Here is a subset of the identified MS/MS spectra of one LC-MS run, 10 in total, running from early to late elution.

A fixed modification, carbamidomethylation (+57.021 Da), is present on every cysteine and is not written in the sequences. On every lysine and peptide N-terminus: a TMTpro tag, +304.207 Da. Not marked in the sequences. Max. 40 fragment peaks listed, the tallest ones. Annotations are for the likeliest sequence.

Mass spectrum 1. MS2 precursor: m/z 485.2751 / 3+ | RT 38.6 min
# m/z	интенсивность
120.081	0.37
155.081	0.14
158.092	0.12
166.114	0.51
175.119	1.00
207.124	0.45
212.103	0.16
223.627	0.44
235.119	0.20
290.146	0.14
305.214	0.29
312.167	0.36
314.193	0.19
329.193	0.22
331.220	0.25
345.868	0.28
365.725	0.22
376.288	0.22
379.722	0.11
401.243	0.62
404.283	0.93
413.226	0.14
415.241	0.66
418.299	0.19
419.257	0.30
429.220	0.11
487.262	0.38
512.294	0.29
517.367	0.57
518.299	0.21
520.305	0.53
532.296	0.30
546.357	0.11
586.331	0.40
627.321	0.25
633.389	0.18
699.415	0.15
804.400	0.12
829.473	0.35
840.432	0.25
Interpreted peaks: y1 at 175.119, y2 at 331.220, y2²⁺ at 166.114, y3²⁺ at 223.627, b1 at 419.257, b2 at 520.305, b3 at 633.389, y1-NH3 at 158.092, y2-NH3 at 314.193, y3-NH3 at 429.220, y6-NH3 at 804.400, immonium F at 120.081, intact tag at 305.214
Top hit: NTLFLDDRR, 99%

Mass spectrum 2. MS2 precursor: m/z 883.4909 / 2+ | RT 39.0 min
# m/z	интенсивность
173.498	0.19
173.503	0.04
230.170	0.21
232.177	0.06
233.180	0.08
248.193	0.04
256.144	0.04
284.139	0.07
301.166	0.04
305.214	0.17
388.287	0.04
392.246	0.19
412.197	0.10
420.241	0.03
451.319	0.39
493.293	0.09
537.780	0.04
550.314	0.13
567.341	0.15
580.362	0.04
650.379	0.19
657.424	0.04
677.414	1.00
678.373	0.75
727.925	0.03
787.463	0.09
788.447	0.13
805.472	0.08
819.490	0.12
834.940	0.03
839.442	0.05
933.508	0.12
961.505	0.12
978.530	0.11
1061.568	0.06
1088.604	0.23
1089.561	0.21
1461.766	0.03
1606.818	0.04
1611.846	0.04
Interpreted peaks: y1 at 451.319, y2 at 580.362, y3 at 677.414, y4 at 805.472, y6 at 1088.604, b1 at 392.246, b2 at 493.293, b3 at 550.314, b4 at 678.373, b6 at 961.505, b7 at 1089.561, y4-H2O at 787.463, y4-NH3 at 788.447, a4 at 650.379, a6 at 933.508, a7 at 1061.568, int(PW-CO) at 256.144, int(PW) at 284.139, int(QPW) at 412.197, intact tag at 305.214
Top hit: STGQPWQPEK, 99%

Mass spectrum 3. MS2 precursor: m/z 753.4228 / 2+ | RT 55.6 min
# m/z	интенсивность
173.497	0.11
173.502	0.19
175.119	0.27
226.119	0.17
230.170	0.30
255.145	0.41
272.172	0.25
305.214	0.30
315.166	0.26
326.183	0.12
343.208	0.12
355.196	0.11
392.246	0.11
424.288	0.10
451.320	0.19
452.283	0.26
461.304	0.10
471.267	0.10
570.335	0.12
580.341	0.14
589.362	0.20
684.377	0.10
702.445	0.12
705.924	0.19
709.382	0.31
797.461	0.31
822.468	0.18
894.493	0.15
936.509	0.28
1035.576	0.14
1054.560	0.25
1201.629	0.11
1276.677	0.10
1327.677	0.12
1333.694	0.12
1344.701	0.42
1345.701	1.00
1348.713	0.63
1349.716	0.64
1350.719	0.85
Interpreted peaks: y1 at 175.119, y2 at 272.172, y3 at 343.208, y4 at 471.267, y5 at 570.335, y6 at 684.377, y7 at 797.461, y9 at 1054.560, b1 at 452.283, b2 at 580.341, b3 at 709.382, b4 at 822.468, b5 at 936.509, b6 at 1035.576, y2-NH3 at 255.145, y3-NH3 at 326.183, a1 at 424.288, intact tag at 305.214
Top hit: FQELNVQAPR, 99%

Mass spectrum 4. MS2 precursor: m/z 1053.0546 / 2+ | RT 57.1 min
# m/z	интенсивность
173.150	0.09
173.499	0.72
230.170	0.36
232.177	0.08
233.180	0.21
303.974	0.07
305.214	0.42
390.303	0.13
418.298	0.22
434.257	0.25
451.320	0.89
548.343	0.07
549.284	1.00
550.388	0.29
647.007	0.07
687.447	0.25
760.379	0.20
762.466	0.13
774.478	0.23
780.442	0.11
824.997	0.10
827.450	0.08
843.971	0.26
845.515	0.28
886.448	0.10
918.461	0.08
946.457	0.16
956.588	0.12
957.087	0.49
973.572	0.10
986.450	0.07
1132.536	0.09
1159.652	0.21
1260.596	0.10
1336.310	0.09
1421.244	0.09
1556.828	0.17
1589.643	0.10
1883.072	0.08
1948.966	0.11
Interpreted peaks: y1 at 451.320, y2 at 550.388, y3 at 687.447, y4 at 774.478, y5 at 845.515, y6 at 973.572, y7 at 1159.652, y10 at 1556.828, b1 at 434.257, b2 at 549.284, b4 at 760.379, b5 at 946.457, b6 at 1132.536, b7 at 1260.596, a5 at 918.461, intact tag at 305.214
Top hit: EDPNWWQASHVK, 99%

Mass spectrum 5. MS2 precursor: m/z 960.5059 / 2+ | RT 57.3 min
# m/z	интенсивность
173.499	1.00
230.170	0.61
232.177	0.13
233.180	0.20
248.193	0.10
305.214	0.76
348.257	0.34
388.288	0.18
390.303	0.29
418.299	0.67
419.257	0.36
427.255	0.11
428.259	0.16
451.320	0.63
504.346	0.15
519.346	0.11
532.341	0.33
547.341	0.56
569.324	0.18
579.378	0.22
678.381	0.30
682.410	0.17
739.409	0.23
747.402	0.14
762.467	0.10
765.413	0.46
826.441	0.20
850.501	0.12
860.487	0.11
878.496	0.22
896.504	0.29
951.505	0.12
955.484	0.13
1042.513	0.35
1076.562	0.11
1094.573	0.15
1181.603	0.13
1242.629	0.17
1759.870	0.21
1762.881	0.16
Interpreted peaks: y1 at 451.320, y2 at 579.378, y3 at 739.409, y4 at 826.441, y5 at 955.484, y6 at 1042.513, y8 at 1242.629, b1 at 418.299, b2 at 547.341, b3 at 678.381, b4 at 765.413, b5 at 878.496, b7 at 1094.573, b8 at 1181.603, b4-H2O at 747.402, b5-H2O at 860.487, b7-H2O at 1076.562, a1 at 390.303, a2 at 519.346, a5 at 850.501, precursor-H2O²⁺ at 951.505, intact tag at 305.214
Top hit: LEMSISESCQK, 99%

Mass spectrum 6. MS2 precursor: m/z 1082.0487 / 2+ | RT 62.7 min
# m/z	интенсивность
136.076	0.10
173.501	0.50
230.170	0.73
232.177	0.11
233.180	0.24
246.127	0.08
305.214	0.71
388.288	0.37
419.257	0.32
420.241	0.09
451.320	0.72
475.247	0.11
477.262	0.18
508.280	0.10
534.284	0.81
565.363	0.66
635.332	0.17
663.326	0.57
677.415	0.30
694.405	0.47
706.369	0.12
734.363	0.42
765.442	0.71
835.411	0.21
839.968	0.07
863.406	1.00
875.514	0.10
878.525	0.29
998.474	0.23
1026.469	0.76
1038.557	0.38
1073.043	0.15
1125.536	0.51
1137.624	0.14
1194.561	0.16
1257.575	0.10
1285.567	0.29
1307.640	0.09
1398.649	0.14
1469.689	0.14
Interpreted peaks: y1 at 451.320, y2 at 565.363, y3 at 694.405, y4 at 765.442, y5 at 878.525, y6 at 1038.557, y7 at 1137.624, b1 at 419.257, b2 at 534.284, b3 at 663.326, b4 at 734.363, b5 at 863.406, b6 at 1026.469, b7 at 1125.536, b8 at 1285.567, b9 at 1398.649, b10 at 1469.689, y9-H2O²⁺ at 706.369, a3 at 635.332, a5 at 835.411, a6 at 998.474, a8 at 1257.575, precursor-H2O²⁺ at 1073.043, immonium Y at 136.076, intact tag at 305.214
Top hit: NDEAEYVCIAENK, 99%

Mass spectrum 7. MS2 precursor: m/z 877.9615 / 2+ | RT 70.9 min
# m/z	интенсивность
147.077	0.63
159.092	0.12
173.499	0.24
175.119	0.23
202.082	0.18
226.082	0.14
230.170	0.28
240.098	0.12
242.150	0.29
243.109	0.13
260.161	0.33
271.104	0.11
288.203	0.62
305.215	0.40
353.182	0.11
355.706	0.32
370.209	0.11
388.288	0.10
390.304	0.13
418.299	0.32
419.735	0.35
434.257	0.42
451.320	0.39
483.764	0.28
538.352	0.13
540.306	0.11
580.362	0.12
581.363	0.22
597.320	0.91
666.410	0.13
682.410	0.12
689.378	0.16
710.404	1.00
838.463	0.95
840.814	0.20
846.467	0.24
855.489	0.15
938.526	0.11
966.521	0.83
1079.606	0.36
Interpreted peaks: y1 at 147.077, y2 at 260.161, b1 at 434.257, b2 at 597.320, b3 at 710.404, b4 at 838.463, b5 at 966.521, b6 at 1079.606, y2-H2O at 242.150, a3 at 682.410, a5 at 938.526, int(NS) at 202.082, int(QN) at 243.109, int(LQQ) at 370.209, intact tag at 305.215
Top hit: EYLQQLQNSSLQ, 99%

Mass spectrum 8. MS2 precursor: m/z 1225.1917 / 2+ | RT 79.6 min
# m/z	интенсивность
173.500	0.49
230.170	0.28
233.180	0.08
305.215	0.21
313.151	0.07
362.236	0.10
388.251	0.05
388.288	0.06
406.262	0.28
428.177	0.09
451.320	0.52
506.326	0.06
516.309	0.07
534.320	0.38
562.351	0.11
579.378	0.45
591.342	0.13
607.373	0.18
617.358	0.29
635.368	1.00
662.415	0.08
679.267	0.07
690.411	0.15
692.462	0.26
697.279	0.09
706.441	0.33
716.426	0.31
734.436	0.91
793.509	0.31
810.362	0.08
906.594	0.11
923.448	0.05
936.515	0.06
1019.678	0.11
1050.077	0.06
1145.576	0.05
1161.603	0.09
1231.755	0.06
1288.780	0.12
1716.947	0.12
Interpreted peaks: y1 at 451.320, y2 at 579.378, y3 at 692.462, y4 at 793.509, y5 at 906.594, y6 at 1019.678, y8 at 1231.755, y9 at 1288.780, b1 at 406.262, b2 at 534.320, b3 at 635.368, b4 at 734.436, b8 at 1161.603, y2-NH3 at 562.351, b2-H2O at 516.309, b3-H2O at 617.358, b4-H2O at 716.426, a2 at 506.326, a3 at 607.373, a4 at 706.441, int(PNT) at 313.151, int(PNTD) at 428.177, intact tag at 305.215
Top hit: TQTVPNTDGPDLLTLQK, 99%

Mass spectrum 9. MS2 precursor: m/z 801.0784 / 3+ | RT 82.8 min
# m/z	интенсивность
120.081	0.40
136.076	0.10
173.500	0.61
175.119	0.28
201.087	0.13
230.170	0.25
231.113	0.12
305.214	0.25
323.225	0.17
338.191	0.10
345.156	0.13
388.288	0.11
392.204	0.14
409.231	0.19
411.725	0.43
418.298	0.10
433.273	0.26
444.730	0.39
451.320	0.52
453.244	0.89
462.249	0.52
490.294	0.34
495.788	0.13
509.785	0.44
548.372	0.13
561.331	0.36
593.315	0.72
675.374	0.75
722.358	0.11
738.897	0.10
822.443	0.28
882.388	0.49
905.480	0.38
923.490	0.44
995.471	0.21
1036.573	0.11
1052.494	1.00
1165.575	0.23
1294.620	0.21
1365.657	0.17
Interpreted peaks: y1 at 175.119, y3 at 409.231, y5 at 593.315, y6 at 722.358, y7 at 882.388, y8 at 995.471, y9 at 1052.494, y10 at 1165.575, y11 at 1294.620, y12 at 1365.657, b1 at 433.273, b2 at 490.294, b3 at 561.331, b4 at 675.374, b5 at 822.443, b6 at 923.490, b7 at 1036.573, y3-NH3 at 392.204, b6-H2O at 905.480, int(AE) at 201.087, immonium F at 120.081, intact tag at 305.214
Top hit: QGANFTLAELGICEPSPHR, 99%

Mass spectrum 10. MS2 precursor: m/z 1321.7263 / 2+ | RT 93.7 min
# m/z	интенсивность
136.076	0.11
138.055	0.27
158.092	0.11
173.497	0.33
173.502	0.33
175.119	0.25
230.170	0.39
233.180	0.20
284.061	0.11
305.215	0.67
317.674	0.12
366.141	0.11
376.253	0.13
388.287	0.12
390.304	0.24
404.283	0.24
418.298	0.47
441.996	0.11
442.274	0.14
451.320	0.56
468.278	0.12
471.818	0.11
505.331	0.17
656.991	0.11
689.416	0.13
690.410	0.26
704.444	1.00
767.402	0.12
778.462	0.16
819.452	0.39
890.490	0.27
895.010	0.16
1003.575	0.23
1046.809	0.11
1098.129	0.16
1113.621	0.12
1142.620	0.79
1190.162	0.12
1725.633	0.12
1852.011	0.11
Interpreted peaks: y1 at 175.119, y6 at 704.444, y10 at 1142.620, b1 at 418.298, b2 at 505.331, b4 at 690.410, b5 at 819.452, b6 at 890.490, b7 at 1003.575, y1-NH3 at 158.092, b8-H2O at 1113.621, a1 at 390.304, intact tag at 305.215
Top hit: ISGQEAIQQLQPPEDGLFLVR, 90%

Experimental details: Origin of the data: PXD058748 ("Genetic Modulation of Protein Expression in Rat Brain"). Derived from Rattus norvegicus. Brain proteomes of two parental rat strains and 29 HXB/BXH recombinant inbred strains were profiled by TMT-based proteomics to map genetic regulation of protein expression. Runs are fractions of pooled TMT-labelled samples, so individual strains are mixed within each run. Sample details: material: whole brain. The peptides come from proteins digested with trypsin. The peptide ions were fragmented by HCD; the mass spectrometer was Orbitrap Fusion.